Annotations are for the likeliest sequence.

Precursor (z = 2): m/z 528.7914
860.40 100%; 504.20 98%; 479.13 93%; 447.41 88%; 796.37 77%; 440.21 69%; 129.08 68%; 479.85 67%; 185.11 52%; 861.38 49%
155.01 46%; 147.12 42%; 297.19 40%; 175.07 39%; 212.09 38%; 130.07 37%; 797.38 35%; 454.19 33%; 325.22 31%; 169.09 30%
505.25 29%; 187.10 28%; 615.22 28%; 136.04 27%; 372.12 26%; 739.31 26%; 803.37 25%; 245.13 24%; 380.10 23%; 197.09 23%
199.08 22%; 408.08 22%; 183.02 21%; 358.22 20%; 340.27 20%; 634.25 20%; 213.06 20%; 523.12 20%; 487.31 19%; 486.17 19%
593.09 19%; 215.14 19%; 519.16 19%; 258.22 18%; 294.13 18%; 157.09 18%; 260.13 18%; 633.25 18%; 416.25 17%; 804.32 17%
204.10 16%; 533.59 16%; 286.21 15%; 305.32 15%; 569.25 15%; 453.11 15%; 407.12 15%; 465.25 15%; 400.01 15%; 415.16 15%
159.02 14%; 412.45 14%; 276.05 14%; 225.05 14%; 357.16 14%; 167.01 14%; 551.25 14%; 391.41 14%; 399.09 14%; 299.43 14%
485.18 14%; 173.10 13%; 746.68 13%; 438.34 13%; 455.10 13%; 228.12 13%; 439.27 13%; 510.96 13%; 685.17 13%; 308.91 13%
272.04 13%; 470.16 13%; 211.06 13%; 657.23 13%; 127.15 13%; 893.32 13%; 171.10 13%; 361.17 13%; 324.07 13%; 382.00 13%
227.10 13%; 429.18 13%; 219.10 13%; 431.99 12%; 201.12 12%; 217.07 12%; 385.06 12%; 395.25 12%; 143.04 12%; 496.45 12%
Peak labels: {"147.12": "y1 +K", "260.13": "y2 +L", "407.12": "y3 +M[+15.9949]", "504.20": "y4 +P", "633.25": "y5 +E", "803.37": "y7 +GI", "860.40": "y8 +G", "479.13": "y9²⁺ +P", "197.09": "b2 +VP", "129.08": "y1-H2O", "169.09": "a2", "505.25": "y4 isotope", "804.32": "y7 isotope", "861.38": "y8 isotope"}
Proposed sequence: VPGGIEPM[+15.9949]LK
Conf.: very high
Mods: oxidation on M8
Intensity explained: 25%
Bond coverage: 8 of 9
Protein match: Cullin-5 (Cul5, Q9JJ31)
Position in protein: 303-312
Species: Rattus norvegicus

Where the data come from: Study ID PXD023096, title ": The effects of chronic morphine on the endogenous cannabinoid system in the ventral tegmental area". Origin (species): Rattus norvegicus. The sample: strain: Sprague Dawley; material: ventral tegmental area tissue; extract: RIPA lysate, SDS-PAGE in-gel trypsin digest. The data come from Orbitrap Fusion Lumos. Fragments were measured at unit resolution, so match them within 0.5 m/z.